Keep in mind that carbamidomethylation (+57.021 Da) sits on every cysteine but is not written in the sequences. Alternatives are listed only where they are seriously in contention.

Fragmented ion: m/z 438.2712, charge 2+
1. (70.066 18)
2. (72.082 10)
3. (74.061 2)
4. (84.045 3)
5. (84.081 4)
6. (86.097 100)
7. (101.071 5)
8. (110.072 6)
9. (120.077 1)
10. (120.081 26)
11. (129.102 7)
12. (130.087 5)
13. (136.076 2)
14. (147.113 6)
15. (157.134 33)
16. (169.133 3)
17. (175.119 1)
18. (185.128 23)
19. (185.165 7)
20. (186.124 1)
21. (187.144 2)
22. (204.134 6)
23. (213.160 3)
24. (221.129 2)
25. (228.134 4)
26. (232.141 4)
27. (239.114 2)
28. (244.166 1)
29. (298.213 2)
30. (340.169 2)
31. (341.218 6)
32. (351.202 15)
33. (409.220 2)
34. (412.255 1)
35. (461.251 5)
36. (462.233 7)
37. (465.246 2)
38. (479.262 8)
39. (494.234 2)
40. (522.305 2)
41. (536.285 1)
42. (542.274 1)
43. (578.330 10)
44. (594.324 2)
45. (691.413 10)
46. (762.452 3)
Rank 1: LALVQFGK
How sure: 0.99
Elemental formula: C42H70N10O10
Precursor error: +0.2 ppm
Bond coverage: 7 of 7
Taxon: Dicentrarchus labrax
Precursor neutral mass: 874.528 Da
Order not fixed by the main ion series: none
Identified fragments: 86.10 imm. L/I; 157.13 a2; 120.08 imm. F; 185.13 b2; 351.20 y3; 72.08 imm. V; 691.41 y6; 578.33 y5; 479.26 y4; 462.23 y4-NH3; 185.17 int. LV-CO; 129.10 y1-H2O; 341.22 int. LVQ; 147.11 y1; 204.13 y2; 461.25 y4-H2O; 101.07 imm. Q; 130.09 y1-NH3; 228.13 int. VQ; 84.08 imm. K-NH3; 213.16 int. LV; 762.45 y7; 84.05 imm. Q-NH3; 298.21 b3; 412.26 int. ALVQ; 186.12 y2-H2O

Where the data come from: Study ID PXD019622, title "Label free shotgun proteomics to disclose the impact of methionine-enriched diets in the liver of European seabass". Material from Dicentrarchus labrax was analysed. Conditions of this sample: material: liver; time: 85 days of feeding. Enzyme used for proteolysis: trypsin. Instrument of acquisition: Q Exactive.